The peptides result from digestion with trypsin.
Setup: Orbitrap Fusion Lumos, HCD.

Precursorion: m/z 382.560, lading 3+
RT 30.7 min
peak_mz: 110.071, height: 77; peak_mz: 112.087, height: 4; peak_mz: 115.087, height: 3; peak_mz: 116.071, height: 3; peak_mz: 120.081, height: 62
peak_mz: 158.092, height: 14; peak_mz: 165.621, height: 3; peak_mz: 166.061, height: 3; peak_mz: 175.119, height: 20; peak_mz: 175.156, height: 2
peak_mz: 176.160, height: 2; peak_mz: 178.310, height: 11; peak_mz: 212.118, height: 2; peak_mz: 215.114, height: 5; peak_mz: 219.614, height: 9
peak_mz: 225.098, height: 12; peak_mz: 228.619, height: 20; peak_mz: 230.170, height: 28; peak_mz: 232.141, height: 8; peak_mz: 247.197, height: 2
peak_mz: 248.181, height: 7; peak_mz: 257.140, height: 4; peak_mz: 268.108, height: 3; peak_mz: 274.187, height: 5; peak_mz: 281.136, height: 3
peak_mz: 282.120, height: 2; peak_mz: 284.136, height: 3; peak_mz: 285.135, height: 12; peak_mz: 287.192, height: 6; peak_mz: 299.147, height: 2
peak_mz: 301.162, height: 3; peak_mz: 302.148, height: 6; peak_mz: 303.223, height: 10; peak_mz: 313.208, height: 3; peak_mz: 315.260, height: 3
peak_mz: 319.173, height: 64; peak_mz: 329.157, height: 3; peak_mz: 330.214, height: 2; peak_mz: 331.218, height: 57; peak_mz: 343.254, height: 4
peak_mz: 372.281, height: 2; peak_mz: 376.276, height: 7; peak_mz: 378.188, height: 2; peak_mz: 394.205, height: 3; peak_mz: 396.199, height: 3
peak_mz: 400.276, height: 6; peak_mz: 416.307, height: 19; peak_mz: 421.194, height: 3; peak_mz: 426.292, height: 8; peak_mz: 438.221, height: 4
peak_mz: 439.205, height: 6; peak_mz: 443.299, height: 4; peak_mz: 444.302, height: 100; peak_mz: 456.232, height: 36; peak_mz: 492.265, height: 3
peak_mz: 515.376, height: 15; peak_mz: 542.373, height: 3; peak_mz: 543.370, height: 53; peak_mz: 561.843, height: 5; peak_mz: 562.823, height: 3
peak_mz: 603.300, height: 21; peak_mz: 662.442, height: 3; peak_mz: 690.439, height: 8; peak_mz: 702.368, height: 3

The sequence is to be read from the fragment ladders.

The neutral mass of the precursor (m/z 382.560, 3+) is 1144.658 Da.

Reading the y ions from the C-terminus, with water plus a proton (19.018) as the start:
y1 175.119: +156.101 = R
y2 232.141: +57.022 = G
y3 319.173: +87.032 = S
y4 456.232: +137.059 = H
y5 603.300: +147.068 = F
y6 702.368: +99.068 = V
Interval from the last y ion to the full peptide (MH+): 443.30 = maybe L/I + T, after taking off the terminal +229.16; order not shown

Series: b; read from: N-terminus; start: a proton (1.007):
b1 331.218: +330.211 = T with the terminal +229.16
b2 444.302: +113.084 = L/I
b3 543.370: +99.068 = V
b4 690.439: +147.069 = F

The assignment is [TMT6plex]-TLVFHSGR, and calculation gives its mass as 1144.656 Da. The ladders do not distinguish L from I.

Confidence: 99%
Labelled peaks: immonium H at 110.071, immonium R-NH3 at 112.087, immonium F at 120.081, y1-NH3 at 158.092, y1 at 175.119, y2-NH3 at 215.114, y4-H2O(2+) at 219.614, internal HS at 225.098, y4(2+) at 228.619, intact tag at 230.170, y2 at 232.141, internal FH-CO at 257.140, internal HSG at 282.120, internal FH at 285.135, y3-H2O at 301.162, a1 at 303.223, y3 at 319.173, b1 at 331.218, a2 at 416.307, b2-H2O at 426.292, y4-H2O at 438.221, y4-NH3 at 439.205, b2 at 444.302, y4 at 456.232, a3 at 515.376, b3 at 543.370, y5 at 603.300, a4 at 662.442, b4 at 690.439, y6 at 702.368